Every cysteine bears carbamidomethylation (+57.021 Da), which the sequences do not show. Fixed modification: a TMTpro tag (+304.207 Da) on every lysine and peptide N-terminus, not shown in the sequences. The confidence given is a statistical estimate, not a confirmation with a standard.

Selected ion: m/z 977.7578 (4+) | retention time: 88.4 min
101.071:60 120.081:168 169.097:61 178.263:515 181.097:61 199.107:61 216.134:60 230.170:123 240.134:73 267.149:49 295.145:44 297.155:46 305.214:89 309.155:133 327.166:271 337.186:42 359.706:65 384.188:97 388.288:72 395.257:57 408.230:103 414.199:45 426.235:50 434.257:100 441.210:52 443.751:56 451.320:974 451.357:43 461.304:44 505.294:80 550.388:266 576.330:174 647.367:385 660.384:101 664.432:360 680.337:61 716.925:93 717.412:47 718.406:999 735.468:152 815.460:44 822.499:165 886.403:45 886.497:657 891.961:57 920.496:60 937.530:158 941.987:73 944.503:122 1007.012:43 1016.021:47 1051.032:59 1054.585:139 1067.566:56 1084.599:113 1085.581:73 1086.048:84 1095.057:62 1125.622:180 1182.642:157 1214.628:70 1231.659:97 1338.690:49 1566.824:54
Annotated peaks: y1 = 451.320, y2 = 550.388, y3 = 664.432, y4 = 735.468, y5 = 822.499, y6 = 937.530, y7 = 1084.599, y8 = 1231.659, b1 = 434.257, b2 = 505.294, b3 = 576.330, b4 = 647.367, b5 = 718.406, b6 = 815.460, b7 = 886.497, b9 = 1054.585, b10 = 1125.622, b11 = 1182.642, y6-NH3 = 920.496, y7-NH3 = 1067.566, internal-AP = 169.097, internal-PT-H2O = 181.097, internal-PT = 199.107, internal-AAP = 240.134, internal-FF-CO = 267.149, internal-FF = 295.145, internal-PAAG = 297.155, internal-PTQ-H2O = 309.155, internal-PTQ = 327.166, internal-APAP = 337.186, internal-SPTQ = 414.199, internal-PTQV = 426.235, immonium Q = 101.071, immonium F = 120.081, cleaved tag = 305.214
Call: EAAAAPAPAAGP[+15.9949]GQMSFTFASPTQVFFDSANVK
Confidence: 55%
Other possibilities: EAAAAPAPAAGPGQM[+15.9949]SFTFASPTQVFFDSANVK (prob. 40%)
The peaks do not settle the modification site.
From protein: ATP synthase F(1) complex subunit delta, mitochondrial (Atp5f1d, Q9D3D9)
Precursor neutral mass: 3907.002 Da

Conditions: Material from Mus musculus was analysed. Sample details: material: heart. Proteolysis: trypsin. Which instrument and fragmentation? Orbitrap Fusion Lumos and HCD.